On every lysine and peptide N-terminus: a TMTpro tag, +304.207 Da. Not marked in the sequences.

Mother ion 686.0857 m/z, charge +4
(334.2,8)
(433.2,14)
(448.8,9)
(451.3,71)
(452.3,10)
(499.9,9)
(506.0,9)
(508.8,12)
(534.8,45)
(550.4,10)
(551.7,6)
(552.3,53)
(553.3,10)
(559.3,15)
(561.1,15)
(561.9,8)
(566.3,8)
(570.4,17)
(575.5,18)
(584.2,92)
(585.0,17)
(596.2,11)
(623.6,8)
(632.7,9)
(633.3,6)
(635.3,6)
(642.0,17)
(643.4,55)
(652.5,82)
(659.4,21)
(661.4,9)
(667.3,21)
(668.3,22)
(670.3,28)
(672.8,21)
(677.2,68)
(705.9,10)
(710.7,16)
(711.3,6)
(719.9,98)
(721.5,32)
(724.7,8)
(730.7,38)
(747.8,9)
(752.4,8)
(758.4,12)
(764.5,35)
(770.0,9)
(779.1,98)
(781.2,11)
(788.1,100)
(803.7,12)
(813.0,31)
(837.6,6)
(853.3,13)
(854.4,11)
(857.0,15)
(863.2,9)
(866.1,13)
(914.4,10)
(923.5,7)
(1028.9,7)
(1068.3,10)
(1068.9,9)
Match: QYANDN[+0.9840]GVDGVWTYDDATK
Confidence in the match: 0.90
Also possible: n/a
Theoretical neutral mass: 2740.3113 Da | Mass error: +0.9 ppm | Share of listed intensity explained: 46% | Bond coverage: 16 of 18 | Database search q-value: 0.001 | Organism: Streptococcus sp. | Precursor neutral mass: 2740.314 Da | Residues whose order the peaks leave open: D15-A17
Fragment matches: 433.2 is b1+; 451.3 is y1+; 452.3 is y1+ M+1; 508.8 is y6++; 552.3 is y2+; 553.3 is y2+ M+1; 559.3 is y7++; 596.2 is b2+; 642.0 is b9++; 652.5 is y8++; 661.4 is b10-H2O++; 667.3 is b3+; 670.3 is b10++; 719.9 is b11++; 730.7 is y10++; 781.2 is b4+; 788.1 is y11++; 813.0 is b12++; 837.6 is y12++; 853.3 is y5+; 866.1 is y13++; 923.5 is y14++; 1028.9 is y16-H2O++; 1068.3 is b7+

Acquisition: The biological source of the sample is Mus musculus. The sample: strain: E14 embryonic stem cells, DPY30-mAID; material: cells; extract: immunoprecipitate; mixed conditions: vehicle (DMSO) 0 h and auxin 8 h; anti-RNA polymerase II and IgG control pull-downs. Proteolysis: trypsin. These are CID spectra acquired on Orbitrap Fusion Lumos. Expect fragment mass errors of up to 0.5 m/z.